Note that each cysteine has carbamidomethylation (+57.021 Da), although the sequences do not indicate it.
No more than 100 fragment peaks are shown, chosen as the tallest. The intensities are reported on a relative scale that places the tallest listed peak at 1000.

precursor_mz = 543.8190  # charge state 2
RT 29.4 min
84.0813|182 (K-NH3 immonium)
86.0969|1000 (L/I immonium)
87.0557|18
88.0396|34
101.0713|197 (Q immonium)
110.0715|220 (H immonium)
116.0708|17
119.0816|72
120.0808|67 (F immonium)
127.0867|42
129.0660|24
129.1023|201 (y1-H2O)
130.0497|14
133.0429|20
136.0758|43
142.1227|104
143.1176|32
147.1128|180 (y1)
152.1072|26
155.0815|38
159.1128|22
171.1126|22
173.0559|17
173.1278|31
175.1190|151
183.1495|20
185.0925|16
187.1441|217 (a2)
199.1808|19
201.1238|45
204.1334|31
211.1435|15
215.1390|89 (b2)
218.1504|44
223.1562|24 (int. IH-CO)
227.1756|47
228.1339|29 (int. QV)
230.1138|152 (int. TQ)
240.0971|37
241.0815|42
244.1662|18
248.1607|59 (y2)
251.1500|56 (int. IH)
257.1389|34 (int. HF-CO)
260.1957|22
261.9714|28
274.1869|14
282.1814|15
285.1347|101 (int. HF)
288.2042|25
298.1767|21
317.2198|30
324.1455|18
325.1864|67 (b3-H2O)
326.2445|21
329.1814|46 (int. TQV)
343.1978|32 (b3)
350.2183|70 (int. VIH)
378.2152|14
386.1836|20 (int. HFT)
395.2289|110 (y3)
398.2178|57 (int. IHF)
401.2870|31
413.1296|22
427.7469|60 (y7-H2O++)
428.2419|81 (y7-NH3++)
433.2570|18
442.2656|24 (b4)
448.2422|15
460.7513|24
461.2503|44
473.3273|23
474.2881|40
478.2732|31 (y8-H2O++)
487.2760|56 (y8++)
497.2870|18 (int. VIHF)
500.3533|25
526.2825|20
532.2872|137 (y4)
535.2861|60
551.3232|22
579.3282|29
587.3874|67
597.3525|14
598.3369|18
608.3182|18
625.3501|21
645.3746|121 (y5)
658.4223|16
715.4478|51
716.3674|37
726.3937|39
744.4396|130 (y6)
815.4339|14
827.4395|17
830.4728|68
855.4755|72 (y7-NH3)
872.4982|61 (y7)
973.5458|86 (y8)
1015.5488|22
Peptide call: ITQVIHFTK - 99%
Chemical formula: C51H83N13O13
Calculated monoisotopic mass: 1085.6233 Da
Explained intensity: 67%
Backbone bonds with an ion: 8 of 8
Neutral mass: 1085.623 Da
Specificity: one end was not made by the enzyme
Stretches of unproven order: none

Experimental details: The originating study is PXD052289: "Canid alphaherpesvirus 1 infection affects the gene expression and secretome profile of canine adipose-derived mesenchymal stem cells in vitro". The sample analysed here came from Canis lupus familiaris. The sample: material: secretome (conditioned medium) of adipose-derived mesenchymal stem cells; medium: DMEM low glucose. Enzyme used for proteolysis: trypsin. Instrument for these spectra: Q Exactive Plus.